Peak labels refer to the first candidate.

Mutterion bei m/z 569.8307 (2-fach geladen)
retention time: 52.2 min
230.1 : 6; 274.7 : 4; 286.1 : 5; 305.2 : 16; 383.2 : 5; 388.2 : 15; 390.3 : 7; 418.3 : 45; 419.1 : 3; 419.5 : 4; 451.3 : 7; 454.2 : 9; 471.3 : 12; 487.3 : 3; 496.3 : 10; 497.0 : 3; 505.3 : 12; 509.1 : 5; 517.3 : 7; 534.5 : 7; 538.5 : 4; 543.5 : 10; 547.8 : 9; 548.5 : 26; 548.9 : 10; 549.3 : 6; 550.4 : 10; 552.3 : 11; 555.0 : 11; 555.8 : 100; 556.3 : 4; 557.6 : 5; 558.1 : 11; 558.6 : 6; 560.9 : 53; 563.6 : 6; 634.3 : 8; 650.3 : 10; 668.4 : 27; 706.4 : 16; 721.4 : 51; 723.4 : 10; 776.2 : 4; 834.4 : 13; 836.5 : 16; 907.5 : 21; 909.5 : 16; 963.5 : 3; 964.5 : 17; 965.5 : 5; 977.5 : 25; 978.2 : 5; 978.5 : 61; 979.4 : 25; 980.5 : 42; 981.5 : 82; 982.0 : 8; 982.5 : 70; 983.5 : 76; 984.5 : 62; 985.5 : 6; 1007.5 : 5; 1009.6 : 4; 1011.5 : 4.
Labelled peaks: y5 471.3, y6 634.3, y7 721.4, b1 418.3, b2 505.3, b3 668.4, b5 836.5, b6 907.5, b7 964.5, y3-NH3 286.1, y5-NH3 454.2, b2-H2O 487.3, b3-H2O 650.3, a1 390.3, parent-H2O^2 560.9, b7 isotope 965.5
Peptide call: [TMTpro]-ISYPAAGR - 99%
Mods: a TMTpro tag on the N-terminus
Molecular formula: C45[13C]7H84N12[15N]2O14
Calculated mass: 1137.6467 Da
Matched intensity: 26%
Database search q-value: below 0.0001
Source protein: PAS domain-containing protein (KY5_6797, A0A291QK52)
Protein positions: 91-98
Organism: Streptomyces formicae
Residues whose order the peaks leave open: P4-A5

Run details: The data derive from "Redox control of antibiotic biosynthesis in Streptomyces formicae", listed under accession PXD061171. The sample originates from Streptomyces formicae. Proteins were digested with trypsin. Acquisition: CID on Orbitrap Eclipse. Fragment tolerance: 0.5 m/z.